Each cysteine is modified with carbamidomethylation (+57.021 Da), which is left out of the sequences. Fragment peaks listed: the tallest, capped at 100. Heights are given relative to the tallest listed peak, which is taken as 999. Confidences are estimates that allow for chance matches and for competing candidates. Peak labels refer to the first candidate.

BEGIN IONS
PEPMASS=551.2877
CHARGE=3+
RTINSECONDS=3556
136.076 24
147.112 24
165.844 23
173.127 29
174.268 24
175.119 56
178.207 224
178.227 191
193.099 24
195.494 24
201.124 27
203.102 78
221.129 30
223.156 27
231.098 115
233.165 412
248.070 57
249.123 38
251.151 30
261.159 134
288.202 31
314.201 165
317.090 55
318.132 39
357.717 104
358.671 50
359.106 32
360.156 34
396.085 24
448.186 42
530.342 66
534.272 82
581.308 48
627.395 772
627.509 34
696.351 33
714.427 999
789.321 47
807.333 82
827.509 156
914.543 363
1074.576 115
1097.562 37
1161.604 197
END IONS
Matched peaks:
m/z 175.119: y1 +R
m/z 288.202: y2 +L
m/z 530.342: y3 +K(gg)
m/z 627.395: y4 +P
m/z 314.201: y4^2
m/z 714.427: y5 +S
m/z 357.717: y5^2
m/z 827.509: y6 +I
m/z 914.543: y7 +S
m/z 1074.576: y8 +C
m/z 1161.604: y9 +S
m/z 581.308: y9^2
m/z 696.351: y11^2 +TE
m/z 261.159: b2 +LF
m/z 807.333: b7-H2O
m/z 233.165: a2
m/z 173.127: SI-CO internal
m/z 201.124: SI internal
m/z 203.102: TE-CO internal
m/z 221.129: FT-CO internal
m/z 231.098: TE internal
m/z 248.070: SC internal
m/z 249.123: FT internal
m/z 318.132: TES internal
m/z 448.186: SCSI internal
Likeliest peptide: LFTESCSISPK(gg)LR (99%)
Precursor mass error: +0.8 ppm; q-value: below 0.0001; Organism: Homo sapiens

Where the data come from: The analysed material came from Homo sapiens. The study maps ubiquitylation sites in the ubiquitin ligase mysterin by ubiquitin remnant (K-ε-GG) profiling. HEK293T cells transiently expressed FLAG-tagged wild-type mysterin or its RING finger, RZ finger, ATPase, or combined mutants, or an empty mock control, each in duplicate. Sample details: strain: HEK293T; material: cells; genotype: mysterin RING finger mutant (H4014N) overexpression; extract: K-ε-GG ubiquitin remnant peptide enrichment. Proteins were proteolysed with trypsin. Acquired on Orbitrap Fusion Lumos with HCD.